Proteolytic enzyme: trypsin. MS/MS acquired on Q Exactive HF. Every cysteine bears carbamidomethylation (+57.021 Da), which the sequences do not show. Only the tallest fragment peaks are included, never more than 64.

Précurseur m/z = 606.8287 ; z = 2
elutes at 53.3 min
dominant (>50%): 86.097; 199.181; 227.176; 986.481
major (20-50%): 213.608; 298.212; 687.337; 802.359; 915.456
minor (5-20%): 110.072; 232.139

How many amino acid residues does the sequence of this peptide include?
Residues: 11.

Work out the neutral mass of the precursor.
Neutral mass = 2 × (m/z − 1.00728) = 1211.643 Da.

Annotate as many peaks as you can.
232.139 -> y2 +GR | 687.337 -> y6 | 802.359 -> y7 +D | 915.456 -> y8 +L | 986.481 -> y9 +A | 227.176 -> b2 +IL | 298.212 -> b3 +A | 199.181 -> a2 | 86.097 -> L/I immonium | 110.072 -> H immonium

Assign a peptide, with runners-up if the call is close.
ILALDNGFHGR, 99%

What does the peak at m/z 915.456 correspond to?
m/z 915.456 is labelled y8, which refers to the last 8 residues (LDNGFHGR), charge 1+.